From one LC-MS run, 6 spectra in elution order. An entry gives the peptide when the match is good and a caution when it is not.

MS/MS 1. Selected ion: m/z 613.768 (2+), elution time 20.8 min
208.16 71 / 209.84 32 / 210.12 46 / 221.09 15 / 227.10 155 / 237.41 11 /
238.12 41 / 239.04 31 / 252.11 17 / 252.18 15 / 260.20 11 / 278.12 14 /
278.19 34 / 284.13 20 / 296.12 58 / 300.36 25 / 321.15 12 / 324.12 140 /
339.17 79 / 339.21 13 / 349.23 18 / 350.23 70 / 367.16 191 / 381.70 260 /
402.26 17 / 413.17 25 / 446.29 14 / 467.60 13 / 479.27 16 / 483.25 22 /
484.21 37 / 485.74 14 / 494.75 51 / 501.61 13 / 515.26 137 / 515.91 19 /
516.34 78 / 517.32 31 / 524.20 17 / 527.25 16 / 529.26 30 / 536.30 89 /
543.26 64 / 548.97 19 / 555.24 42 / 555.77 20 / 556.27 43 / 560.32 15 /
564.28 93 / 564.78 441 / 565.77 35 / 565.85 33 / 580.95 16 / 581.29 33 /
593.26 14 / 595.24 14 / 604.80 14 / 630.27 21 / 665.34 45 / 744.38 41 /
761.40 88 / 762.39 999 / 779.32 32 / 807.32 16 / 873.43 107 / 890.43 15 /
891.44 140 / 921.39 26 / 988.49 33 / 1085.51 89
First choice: AS[+79.9663]PEPEGEAAGK[+4.0251] [0.99]
Calculated monoisotopic mass: 1225.5166 Da; Observed mass: 1225.521 Da
Fragment annotation: 762.39 = y8 | 564.78 = prec-H3PO4^2 | 381.70 = y8^2 | 367.16 = b4-H3PO4 | 227.10 = internal PE | 891.44 = y9 | 873.43 = y9-H2O | 536.30 = y6 | 208.16 = y2 | 350.23 = y4 | 494.75 = y10^2 | 665.34 = y7 | 555.24 = internal PEGEAA | 744.38 = y8-H2O | 238.12 = b3-H3PO4 | 484.21 = internal PEGEA | 988.49 = y10 | 779.32 = b8-H3PO4 | 239.04 = b2 | 529.26 = y11-H3PO4^2 | 921.39 = b10-H3PO4 | 413.17 = internal EPEG | 284.13 = internal PEG | 479.27 = y5 | 593.26 = b6-H3PO4 | 485.74 = y10-H2O^2

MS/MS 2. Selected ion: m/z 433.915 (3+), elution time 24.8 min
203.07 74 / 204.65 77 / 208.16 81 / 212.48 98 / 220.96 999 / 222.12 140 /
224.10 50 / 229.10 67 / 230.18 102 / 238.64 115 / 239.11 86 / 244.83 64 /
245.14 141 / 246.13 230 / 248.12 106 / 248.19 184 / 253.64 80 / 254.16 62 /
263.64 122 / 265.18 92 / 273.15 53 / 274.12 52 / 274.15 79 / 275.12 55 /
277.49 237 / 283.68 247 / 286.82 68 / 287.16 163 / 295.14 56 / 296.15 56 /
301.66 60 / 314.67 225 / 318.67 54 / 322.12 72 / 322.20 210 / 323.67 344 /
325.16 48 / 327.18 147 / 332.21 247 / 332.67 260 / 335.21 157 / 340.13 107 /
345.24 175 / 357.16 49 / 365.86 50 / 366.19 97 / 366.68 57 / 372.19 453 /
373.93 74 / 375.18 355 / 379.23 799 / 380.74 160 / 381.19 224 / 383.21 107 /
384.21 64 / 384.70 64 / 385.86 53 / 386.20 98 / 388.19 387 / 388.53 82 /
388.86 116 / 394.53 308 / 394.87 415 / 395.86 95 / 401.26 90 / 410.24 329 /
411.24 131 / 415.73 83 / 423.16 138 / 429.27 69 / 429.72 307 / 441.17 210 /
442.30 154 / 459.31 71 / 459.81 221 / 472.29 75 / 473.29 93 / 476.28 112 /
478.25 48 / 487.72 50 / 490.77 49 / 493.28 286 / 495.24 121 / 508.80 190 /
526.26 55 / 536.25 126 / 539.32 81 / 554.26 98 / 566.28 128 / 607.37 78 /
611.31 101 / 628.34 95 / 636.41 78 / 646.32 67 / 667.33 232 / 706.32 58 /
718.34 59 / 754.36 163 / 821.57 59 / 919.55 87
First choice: R[+6.0201]R[+6.0201]T[+79.9663]ASPPPPPK[+4.0251] [0.50]; alternatively R[+6.0201]R[+6.0201]TAS[+79.9663]PPPPPK[+4.0251] [0.45]
Too few site-determining ions to place the modification firmly.
Observed mass: 1298.723 Da
Fragment annotation, taking the likeliest candidate: 372.19 = b6-H2O^2 | 323.67 = b5-H2O^2 | 429.72 = b7^2 | 332.67 = b5^2 | 283.68 = b5-H3PO4^2 | 332.21 = b6-H3PO4^2 | 381.19 = b6^2 | 248.19 = y2 | 345.24 = y3 | 380.74 = b7-H3PO4^2 | 442.30 = y4 | 230.18 = y2-H2O | 401.26 = prec-H3PO4^3 | 253.64 = b3^2 | 636.41 = y6 | 204.65 = b3-H3PO4^2 | 646.32 = b5-H2O | 478.25 = b8^2

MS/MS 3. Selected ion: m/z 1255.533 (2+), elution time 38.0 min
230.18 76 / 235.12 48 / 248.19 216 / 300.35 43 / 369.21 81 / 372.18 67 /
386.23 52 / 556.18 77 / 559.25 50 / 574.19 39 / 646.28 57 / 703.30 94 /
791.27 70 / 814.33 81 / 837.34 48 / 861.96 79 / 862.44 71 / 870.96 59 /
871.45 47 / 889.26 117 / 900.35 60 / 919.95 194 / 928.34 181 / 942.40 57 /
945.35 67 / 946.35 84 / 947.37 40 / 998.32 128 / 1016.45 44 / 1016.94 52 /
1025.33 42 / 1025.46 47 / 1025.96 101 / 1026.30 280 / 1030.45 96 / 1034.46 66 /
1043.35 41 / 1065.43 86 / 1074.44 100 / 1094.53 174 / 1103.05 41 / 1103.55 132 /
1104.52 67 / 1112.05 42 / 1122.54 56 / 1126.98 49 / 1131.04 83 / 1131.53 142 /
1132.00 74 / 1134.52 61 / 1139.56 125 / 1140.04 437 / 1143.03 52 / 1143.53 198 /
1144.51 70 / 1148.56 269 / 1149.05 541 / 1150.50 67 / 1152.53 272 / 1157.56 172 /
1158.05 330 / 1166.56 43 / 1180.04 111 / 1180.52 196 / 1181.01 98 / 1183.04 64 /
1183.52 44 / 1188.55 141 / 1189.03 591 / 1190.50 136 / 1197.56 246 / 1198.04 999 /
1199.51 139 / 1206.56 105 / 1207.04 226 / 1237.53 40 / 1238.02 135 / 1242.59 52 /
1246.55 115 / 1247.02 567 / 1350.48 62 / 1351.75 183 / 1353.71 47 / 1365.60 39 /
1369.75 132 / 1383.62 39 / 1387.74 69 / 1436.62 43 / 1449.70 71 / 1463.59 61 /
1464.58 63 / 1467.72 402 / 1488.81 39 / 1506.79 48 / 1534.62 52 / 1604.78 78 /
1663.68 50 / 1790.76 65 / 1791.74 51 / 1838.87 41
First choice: QESC[+57.0215]S[+79.9663]PHHPQVLAQQGSGSS[+79.9663]PK[+4.0251] [0.75]; alternatively QES[+79.9663]C[+57.0215]SPHHPQVLAQQGSGSS[+79.9663]PK[+4.0251] [0.10]; alternatively QESC[+57.0215]S[+79.9663]PHHPQVLAQQGSGS[+79.9663]SPK[+4.0251] [0.10]
Too few site-determining ions to place the modification firmly.
Observed mass: 2509.051 Da
Fragment annotation, taking the likeliest candidate: 1247.02 = prec-NH3^2 | 1467.72 = y14 | 1026.30 = b8-NH3 | 248.19 = y2 | 1143.53 = y11 | 919.95 = y17^2 | 1369.75 = y14-H3PO4 | 889.26 = b7-NH3 | 1246.55 = prec-H2O^2 | 1206.56 = prec-H3PO4^2 | 1074.44 = y19-H2O^2 | 1030.45 = y10 | 703.30 = y7 | 814.33 = y8-NH3 | 1604.78 = y15 | 230.18 = y2-H2O | 1449.70 = y14-H2O | 372.18 = internal PHH | 945.35 = b8-H3PO4 | 1034.46 = y19-H3PO4^2 | 1790.76 = b15-NH3 | 1350.48 = b11-NH3 | 1463.59 = b12-NH3 | 870.96 = y17-H3PO4^2 | 646.28 = y6 | 942.40 = y9-NH3 | 1534.62 = b13-NH3 | 1242.59 = y12 | 559.25 = y5 | 1126.98 = y20^2 | 1506.79 = y15-H3PO4 | 1025.33 = b8-H2O | 1043.35 = b8 | 1838.87 = y17 | 574.19 = b5-H3PO4

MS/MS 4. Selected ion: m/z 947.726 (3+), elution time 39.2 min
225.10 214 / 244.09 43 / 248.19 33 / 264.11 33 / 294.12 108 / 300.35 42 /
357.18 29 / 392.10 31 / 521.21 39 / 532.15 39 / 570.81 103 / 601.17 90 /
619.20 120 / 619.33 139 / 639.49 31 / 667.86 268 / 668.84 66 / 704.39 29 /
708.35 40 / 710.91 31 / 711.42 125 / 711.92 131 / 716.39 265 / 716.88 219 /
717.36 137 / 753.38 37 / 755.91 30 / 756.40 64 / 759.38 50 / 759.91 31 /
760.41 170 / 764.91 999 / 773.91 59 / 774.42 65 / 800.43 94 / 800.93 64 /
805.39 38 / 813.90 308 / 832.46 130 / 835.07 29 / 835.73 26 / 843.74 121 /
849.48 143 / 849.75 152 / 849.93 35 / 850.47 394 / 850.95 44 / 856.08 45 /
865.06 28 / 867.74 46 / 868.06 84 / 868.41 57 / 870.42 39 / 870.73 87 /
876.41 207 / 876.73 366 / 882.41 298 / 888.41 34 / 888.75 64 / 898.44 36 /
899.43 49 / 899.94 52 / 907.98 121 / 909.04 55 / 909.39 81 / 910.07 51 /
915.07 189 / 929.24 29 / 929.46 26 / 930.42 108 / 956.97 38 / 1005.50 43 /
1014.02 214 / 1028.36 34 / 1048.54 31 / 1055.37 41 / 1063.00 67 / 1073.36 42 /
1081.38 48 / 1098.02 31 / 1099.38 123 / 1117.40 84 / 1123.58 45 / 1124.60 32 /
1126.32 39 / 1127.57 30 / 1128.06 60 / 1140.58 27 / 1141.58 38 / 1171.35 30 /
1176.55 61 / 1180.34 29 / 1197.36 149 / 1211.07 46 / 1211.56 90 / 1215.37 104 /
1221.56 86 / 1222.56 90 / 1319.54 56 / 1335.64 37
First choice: unassigned
Observed mass: 2840.156 Da

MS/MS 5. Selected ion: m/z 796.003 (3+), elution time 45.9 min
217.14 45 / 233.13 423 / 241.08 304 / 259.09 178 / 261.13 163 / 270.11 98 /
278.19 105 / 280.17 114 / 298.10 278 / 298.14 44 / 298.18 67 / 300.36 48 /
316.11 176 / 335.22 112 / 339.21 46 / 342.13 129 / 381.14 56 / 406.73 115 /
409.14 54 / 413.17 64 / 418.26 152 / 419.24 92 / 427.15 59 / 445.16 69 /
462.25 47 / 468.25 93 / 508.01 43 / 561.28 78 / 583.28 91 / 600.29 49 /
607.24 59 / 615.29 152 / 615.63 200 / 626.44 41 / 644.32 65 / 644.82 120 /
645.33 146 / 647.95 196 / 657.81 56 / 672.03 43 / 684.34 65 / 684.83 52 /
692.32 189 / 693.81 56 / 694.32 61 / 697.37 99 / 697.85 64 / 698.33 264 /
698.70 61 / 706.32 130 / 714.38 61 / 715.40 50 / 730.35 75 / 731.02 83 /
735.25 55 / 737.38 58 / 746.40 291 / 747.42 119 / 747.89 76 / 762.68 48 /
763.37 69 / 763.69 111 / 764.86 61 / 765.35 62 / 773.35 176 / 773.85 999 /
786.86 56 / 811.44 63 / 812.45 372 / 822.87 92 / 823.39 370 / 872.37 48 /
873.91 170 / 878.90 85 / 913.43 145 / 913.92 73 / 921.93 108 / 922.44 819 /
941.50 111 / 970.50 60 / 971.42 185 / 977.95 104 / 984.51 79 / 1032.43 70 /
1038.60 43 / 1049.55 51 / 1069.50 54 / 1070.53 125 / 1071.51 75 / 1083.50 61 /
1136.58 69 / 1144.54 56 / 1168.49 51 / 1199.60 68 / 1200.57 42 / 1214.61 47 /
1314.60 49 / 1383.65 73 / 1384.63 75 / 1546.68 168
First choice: EGEEPTVYS[+79.9663]DEEEPK[+4.0251]DESAR[+6.0201] [0.98]
Calculated monoisotopic mass: 2384.9778 Da; Observed mass: 2384.987 Da
Fragment annotation: 773.85 = y13-H3PO4^2 | 922.44 = y16-H3PO4^2 | 812.45 = y7 | 823.39 = y14-H3PO4^2 | 241.08 = internal EE-H2O | 298.10 = b3-H2O | 692.32 = y12-H3PO4^2 | 971.42 = y16^2 | 259.09 = internal EE | 316.11 = b3 | 873.91 = y15-H3PO4^2 | 1546.68 = y13-H3PO4 | 1070.53 = y9 | 406.73 = y7^2 | 280.17 = internal PTV-H2O | 941.50 = y8 | 468.25 = y4 | 583.28 = y5 | 561.28 = internal PK[+4.0251]DES | 1383.65 = y12-H3PO4 | 445.16 = b4 | 1199.60 = y10 | 298.18 = internal PTV | 413.17 = internal GEEP | 427.15 = b4-H2O | 657.81 = y11^2 | 715.40 = y6 | 1314.60 = y11 | 600.29 = y10^2 | 872.37 = y14^2 | 462.25 = y8-H2O^2 | 339.21 = y3

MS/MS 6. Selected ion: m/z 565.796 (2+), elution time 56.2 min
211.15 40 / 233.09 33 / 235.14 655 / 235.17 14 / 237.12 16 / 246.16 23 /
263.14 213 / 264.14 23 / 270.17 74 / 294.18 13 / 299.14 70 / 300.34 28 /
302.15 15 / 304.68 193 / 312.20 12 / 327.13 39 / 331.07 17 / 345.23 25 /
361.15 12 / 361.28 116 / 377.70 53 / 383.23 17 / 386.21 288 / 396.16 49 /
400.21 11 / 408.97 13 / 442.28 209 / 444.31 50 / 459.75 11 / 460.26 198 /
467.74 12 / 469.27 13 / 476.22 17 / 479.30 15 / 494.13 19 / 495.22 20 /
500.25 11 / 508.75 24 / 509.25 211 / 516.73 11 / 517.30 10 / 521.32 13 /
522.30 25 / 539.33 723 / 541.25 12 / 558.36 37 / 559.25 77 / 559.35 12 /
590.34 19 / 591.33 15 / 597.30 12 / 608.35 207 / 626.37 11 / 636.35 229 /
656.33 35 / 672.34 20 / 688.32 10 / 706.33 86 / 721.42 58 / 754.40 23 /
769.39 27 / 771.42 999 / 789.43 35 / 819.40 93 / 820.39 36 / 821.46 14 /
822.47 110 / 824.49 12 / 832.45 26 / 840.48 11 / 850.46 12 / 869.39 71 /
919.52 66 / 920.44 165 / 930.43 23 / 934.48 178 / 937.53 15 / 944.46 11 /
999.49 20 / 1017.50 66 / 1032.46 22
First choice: IPTYNT[+79.9663]PLK[+4.0251] [0.99]
Calculated monoisotopic mass: 1129.5722 Da; Observed mass: 1129.577 Da
Fragment annotation: 263.14 = y4-NH3^2 | 509.25 = y8^2 | 460.26 = y8-H3PO4^2 | 920.44 = y7 | 361.28 = y3 | 822.47 = y7-H3PO4 | 819.40 = y6 | 919.52 = y8-H3PO4 | 1017.50 = y8 | 721.42 = y6-H3PO4 | 444.31 = y4-H3PO4 | 211.15 = b2 | 558.36 = y5-H3PO4 | 656.33 = y5 | 769.39 = b7-H3PO4 | 999.49 = y8-H2O | 672.34 = b6-H3PO4 | 476.22 = internal PTYN | 294.18 = b3-H2O | 312.20 = b3 | 500.25 = y8-H2O^2

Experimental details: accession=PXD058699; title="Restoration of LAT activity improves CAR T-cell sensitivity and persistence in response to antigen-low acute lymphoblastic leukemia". Sample from Homo sapiens. Sample conditions: strain: Jurkat (CD22BBz CAR clone) co-incubated with NALM6; material: cells; time: 15 min co-incubation; extract: phosphopeptides (TiO2 and Fe-NTA enrichment); fraction: high pH fraction 11. Proteolysis was carried out with trypsin. Which instrument and fragmentation? Q Exactive HF-X and HCD.